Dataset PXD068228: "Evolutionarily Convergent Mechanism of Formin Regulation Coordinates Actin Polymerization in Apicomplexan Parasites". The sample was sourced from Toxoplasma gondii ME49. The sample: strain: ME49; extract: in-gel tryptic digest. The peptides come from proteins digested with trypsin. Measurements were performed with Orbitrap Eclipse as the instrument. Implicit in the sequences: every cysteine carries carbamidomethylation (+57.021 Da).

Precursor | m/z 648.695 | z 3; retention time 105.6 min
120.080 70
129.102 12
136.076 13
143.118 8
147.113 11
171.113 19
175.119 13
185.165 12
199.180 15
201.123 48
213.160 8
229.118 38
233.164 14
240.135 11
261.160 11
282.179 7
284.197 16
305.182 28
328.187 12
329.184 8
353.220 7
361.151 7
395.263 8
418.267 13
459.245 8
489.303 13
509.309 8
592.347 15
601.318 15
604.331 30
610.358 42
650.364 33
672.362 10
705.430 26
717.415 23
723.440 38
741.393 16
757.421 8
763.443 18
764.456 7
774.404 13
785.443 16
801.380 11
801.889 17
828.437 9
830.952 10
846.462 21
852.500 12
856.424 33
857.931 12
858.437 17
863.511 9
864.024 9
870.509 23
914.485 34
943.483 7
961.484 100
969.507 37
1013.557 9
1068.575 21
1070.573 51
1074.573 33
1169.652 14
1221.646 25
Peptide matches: {"EKAPAIIFIDELDAIGTK": "99%"}
Formula: C89H146N20O28
Calculated mass: 1943.0615 Da
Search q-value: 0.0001
From protein: 26S proteasome regulatory subunit, S6a family AAA ATpase (TGME49_300310, A0A125YWY3)
Species: Toxoplasma gondii
Neutral mass: 1943.063 Da
Order not shown by the fragments: E1-A3, P4-I6, G16-T17
Fragment annotation: 961.484: y9+; 120.080: imm F; 201.123: y4-NH3++; 610.358: b6+; 723.440: b7+; 1074.573: y10+; 604.331: y6+; 305.182: y3+; 705.430: b7-H2O+; 1221.646: y11+; 870.509: b8+; 717.415: y7+; 846.462: y8+; 171.113: internal-IG; 592.347: b6-H2O+; 233.164: internal-IF-CO; 489.303: y5+; 418.267: y4+; 129.102: y1-H2O+; 852.500: b8-H2O+; 240.135: b2-H2O+; 261.160: internal-IF; 147.113: y1+; 329.184: b3+; 395.263: internal-PAII; 143.118: internal-IG-CO; 282.179: internal-PAI; 353.220: b7-H2O++; 943.483: y9-H2O+
Another precursor seems to contribute: DIVLDFFNVSK/2 at m/z 648.85, with 229.118: b2+; 328.187: b3+; 741.393: y6+; 856.424: y7+; 969.507: y8+; 1068.575: y9+